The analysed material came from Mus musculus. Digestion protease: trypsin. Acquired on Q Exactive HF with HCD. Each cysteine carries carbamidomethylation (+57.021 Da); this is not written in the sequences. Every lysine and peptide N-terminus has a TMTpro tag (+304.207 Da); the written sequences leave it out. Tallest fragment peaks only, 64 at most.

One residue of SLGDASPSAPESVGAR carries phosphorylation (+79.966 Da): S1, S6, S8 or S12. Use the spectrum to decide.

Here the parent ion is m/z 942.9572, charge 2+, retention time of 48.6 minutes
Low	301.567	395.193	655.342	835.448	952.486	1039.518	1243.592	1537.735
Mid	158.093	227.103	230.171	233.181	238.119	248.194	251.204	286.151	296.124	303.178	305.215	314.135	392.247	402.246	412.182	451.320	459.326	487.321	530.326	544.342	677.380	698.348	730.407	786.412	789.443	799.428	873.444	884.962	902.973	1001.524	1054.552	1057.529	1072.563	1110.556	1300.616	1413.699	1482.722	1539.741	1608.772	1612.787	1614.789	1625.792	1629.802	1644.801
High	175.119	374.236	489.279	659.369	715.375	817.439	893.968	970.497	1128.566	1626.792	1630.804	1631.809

Judged by y11 at 1057.529, y12 at 1128.566 and y14 at 1300.616, the fit is to S1 and not to S6. Ion(s) y10 at 970.497, y11 at 1057.529 and y12 at 1128.566: match for S1, no match for S8. The evidence from y5 at 489.279, y10 at 970.497 and y12 at 1128.566 fits S1 and not S12. The peptide is S[Phospho]LGDASPSAPESVGAR, with the modification on S1.

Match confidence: 0.99
Identified fragments: y1 at 175.119, y3 at 303.178, y4 at 402.246, y5 at 489.279, y7 at 715.375, y8 at 786.412, y9 at 873.444, y10 at 970.497, y11 at 1057.529, y12 at 1128.566, y13 at 1243.592, y14 at 1300.616, y15 at 1413.699, y1-NH3 at 158.093, y3-NH3 at 286.151, y7-NH3 at 698.348, y10-H2O at 952.486, y11-H2O at 1039.518, y12-H2O at 1110.556, b2-H3PO4 at 487.321, b3-H3PO4 at 544.342, b4-H3PO4 at 659.369, b5-H3PO4 at 730.407, b6-H3PO4 at 817.439, b8-H3PO4 at 1001.524, b9-H3PO4 at 1072.563, prec-H3PO4^2 at 893.968, internal-PE at 227.103, internal-PES-H2O at 296.124, internal-PES at 314.135, intact tag at 305.215